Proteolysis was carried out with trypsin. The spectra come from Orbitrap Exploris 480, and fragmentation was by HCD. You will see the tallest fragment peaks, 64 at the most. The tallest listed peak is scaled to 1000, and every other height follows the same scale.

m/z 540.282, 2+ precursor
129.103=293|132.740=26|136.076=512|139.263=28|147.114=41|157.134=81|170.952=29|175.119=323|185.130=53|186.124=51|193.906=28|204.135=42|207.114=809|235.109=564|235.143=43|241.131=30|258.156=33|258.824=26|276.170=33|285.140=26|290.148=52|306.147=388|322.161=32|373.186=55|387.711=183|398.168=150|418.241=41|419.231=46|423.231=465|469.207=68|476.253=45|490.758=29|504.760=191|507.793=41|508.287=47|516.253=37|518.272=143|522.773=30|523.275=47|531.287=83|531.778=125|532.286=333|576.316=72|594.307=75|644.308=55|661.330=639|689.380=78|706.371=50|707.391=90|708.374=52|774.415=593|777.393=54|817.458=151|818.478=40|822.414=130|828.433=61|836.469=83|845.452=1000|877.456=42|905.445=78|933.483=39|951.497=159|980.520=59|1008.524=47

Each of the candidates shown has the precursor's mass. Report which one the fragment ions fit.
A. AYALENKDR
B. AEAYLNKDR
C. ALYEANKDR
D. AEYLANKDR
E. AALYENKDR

Best fit: A
Compare the matched b and y ions: 15 for A, 7 for B, 8 for C, 7 for D and 9 for E.

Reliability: 0.99
Fragment ions:
175.119	y1
290.148	y2
418.241	y3
532.286	y4
661.330	y5
774.415	y6
387.711	y6^2
845.452	y7
423.231	y7^2
1008.524	y8
504.760	y8^2
235.109	b2
306.147	b3
419.231	b4
905.445	b8
322.161	y5-18^2
828.433	y7-17
644.308	b6-18
207.114	a2
157.134	int(AL-28)
185.130	int(AL)
136.076	Y immonium